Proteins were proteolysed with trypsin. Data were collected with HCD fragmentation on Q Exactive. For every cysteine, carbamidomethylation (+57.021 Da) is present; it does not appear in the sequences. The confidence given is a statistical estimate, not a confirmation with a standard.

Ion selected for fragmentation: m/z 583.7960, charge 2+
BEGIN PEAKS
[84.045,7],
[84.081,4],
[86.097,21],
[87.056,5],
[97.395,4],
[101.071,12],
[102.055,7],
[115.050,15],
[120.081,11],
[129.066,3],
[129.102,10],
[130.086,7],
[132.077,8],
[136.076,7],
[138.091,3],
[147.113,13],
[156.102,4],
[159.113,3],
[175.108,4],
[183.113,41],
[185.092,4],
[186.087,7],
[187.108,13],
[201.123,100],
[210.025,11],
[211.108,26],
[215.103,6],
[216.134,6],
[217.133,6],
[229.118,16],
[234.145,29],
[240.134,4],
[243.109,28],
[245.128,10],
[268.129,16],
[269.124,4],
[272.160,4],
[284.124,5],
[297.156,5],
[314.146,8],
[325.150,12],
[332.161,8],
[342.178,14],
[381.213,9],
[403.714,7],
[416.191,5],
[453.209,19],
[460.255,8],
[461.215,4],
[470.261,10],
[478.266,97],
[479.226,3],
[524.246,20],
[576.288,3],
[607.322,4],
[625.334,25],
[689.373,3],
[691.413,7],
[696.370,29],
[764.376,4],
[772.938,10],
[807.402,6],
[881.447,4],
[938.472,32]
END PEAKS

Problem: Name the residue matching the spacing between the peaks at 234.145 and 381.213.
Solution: The spacing of 147.068 matches phenylalanine (F), whose residue mass is 147.068.

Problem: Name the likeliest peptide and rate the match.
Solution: EVGGQAFPFSK
Confidence in the match: 0.99

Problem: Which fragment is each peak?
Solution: 84.045 = imm E-H2O; 84.081 = imm K-NH3; 87.056 = GG-CO internal; 101.071 = imm Q; 102.055 = a1; 115.050 = GG internal; 120.081 = imm F; 129.102 = y1-H2O; 130.086 = y1-NH3; 147.113 = y1; 186.087 = GQ internal; 201.123 = a2; 211.108 = b2-H2O; 216.134 = y2-H2O; 217.133 = FP-CO internal; 229.118 = b2; 234.145 = y2; 243.109 = GGQ internal; 245.128 = FP internal; 268.129 = b3-H2O; 314.146 = GGQA internal; 325.150 = b4-H2O; 332.161 = PFS internal; 342.178 = VGGQ internal; 381.213 = y3; 403.714 = y7-H2O++; 453.209 = b5-H2O; 460.255 = y4-H2O; 478.266 = y4; 479.226 = FPFS internal; 524.246 = b6-H2O; 607.322 = y5-H2O; 625.334 = y5; 696.370 = y6; 807.402 = y7-NH3; 881.447 = y8; 938.472 = y9